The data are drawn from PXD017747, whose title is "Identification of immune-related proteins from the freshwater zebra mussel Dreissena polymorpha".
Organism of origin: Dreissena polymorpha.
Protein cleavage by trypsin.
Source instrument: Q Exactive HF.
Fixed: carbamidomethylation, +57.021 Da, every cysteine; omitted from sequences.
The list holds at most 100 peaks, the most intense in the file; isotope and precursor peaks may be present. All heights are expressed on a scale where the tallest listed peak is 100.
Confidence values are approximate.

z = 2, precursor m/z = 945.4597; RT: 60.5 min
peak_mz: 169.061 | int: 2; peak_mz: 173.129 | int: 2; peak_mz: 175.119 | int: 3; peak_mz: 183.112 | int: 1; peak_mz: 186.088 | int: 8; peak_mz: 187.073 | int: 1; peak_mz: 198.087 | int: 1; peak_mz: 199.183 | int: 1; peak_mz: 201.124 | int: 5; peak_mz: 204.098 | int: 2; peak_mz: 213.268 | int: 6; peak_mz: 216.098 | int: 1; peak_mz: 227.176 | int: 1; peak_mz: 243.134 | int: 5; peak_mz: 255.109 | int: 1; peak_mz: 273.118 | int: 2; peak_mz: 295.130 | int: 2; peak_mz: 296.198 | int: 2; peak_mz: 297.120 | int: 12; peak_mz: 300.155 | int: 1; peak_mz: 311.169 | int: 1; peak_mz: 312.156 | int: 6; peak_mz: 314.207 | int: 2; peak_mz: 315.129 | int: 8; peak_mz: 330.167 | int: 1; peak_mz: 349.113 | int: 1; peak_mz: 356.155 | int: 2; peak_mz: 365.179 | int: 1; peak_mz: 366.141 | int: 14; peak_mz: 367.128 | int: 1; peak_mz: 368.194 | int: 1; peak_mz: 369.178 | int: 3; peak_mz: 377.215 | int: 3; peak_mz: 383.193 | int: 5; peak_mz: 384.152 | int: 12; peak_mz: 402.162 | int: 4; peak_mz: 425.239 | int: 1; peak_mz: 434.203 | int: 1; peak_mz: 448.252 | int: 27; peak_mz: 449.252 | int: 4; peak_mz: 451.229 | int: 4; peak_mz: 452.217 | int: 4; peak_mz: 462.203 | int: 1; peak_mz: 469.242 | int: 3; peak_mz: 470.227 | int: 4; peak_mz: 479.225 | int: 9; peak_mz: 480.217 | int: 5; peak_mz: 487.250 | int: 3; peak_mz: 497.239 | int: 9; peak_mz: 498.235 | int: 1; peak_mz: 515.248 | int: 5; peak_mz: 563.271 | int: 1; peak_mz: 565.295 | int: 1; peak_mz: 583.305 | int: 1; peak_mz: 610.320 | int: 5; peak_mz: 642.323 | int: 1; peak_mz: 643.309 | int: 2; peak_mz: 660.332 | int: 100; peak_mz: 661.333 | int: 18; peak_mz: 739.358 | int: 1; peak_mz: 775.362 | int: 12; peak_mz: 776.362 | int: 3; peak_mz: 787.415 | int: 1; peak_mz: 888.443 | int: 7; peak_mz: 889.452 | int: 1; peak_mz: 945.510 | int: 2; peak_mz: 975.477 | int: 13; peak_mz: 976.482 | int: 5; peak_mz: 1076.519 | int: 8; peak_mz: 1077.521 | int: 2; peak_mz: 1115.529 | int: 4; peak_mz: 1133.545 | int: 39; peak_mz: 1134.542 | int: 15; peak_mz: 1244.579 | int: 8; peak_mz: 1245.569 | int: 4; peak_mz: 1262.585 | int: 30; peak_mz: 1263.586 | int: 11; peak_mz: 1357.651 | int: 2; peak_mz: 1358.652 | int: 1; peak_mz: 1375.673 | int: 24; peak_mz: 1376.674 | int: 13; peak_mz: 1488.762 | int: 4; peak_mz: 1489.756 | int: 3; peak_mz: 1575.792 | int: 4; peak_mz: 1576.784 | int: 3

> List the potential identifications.
EGQSLLEGTSIDPDATTR 0.99

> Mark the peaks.
169.061 is b2-18 | 173.129 is int. SL-28 | 175.119 is y1 | 183.112 is int. SL-18 | 186.088 is int. GQ | 187.073 is b2 | 198.087 is int. QS-18 | 199.183 is int. LL-28 | 201.124 is int. SL | 216.098 is int. QS | 227.176 is int. LL | 243.134 is int. LE | 255.109 is int. GQS-18 | 273.118 is int. GQS | 296.198 is int. SLL-18 | 297.120 is b3-18 | 300.155 is int. LEG | 314.207 is int. SLL | 315.129 is b3 | 377.215 is y3 | 384.152 is b4-18 | 402.162 is b4 | 448.252 is y4 | 449.252 is y4 iso1 | 487.250 is a5 | 497.239 is b5-18 | 515.248 is b5 | 610.320 is b6-18 | 642.323 is y6-18 | 643.309 is y6-17 | 660.332 is y6 | 661.333 is y6 iso1 | 739.358 is b7-18 | 775.362 is y7 | 776.362 is y7 iso1 | 888.443 is y8 | 889.452 is y8 iso1 | 975.477 is y9 | 976.482 is y9 iso1 | 1076.519 is y10 | 1077.521 is y10 iso1 | 1115.529 is y11-18 | 1133.545 is y11 | 1134.542 is y11 iso1 | 1244.579 is y12-18 | 1262.585 is y12 | 1263.586 is y12 iso1 | 1357.651 is y13-18 | 1358.652 is y13-18 iso1 | 1375.673 is y13 | 1376.674 is y13 iso1 | 1488.762 is y14 | 1489.756 is y14 iso1 | 1575.792 is y15 | 1576.784 is y15 iso1